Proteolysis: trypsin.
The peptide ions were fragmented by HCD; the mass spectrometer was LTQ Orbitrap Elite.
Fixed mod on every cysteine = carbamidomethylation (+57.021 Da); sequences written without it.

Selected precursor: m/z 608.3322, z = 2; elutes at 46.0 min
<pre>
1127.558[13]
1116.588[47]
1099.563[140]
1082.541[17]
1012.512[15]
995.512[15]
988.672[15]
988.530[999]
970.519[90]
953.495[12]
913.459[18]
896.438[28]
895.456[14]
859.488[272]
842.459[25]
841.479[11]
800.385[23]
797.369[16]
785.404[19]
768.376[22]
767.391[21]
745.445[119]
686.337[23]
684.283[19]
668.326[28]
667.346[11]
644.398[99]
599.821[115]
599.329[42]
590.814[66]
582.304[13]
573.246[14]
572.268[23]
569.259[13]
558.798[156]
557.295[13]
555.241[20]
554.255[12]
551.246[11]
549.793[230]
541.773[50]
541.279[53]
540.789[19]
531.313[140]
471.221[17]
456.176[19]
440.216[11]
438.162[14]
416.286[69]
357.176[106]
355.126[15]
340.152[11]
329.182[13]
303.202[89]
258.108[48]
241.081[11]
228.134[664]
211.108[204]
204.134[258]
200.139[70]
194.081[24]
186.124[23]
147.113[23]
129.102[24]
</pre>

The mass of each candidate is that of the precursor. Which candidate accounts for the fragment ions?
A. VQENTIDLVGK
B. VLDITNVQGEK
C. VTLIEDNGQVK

The answer is A. Matched b and y ion counts: 17 for A, 3 for B and 4 for C.

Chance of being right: 99%
Fragment assignments:
129.102 → y1-H2O
147.113 → y1
186.124 → y2-H2O
200.139 → a2
204.134 → y2
211.108 → b2-NH3
228.134 → b2
258.108 → int. QE
303.202 → y3
329.182 → a3
340.152 → b3-NH3
357.176 → b3
416.286 → y4
471.221 → b4
531.313 → y5
549.793 → y10-H2O^2
554.255 → b5-H2O
555.241 → b5-NH3
558.798 → y10^2
572.268 → b5
599.329 → prec-H2O^2
599.821 → prec-NH3^2
644.398 → y6
667.346 → b6-H2O
668.326 → b6-NH3
745.445 → y7
800.385 → b7
841.479 → y8-H2O
842.459 → y8-NH3
859.488 → y8
895.456 → b8-H2O
896.438 → b8-NH3
913.459 → b8
970.519 → y9-H2O
988.530 → y9
995.512 → b9-NH3
1099.563 → y10-NH3
1116.588 → y10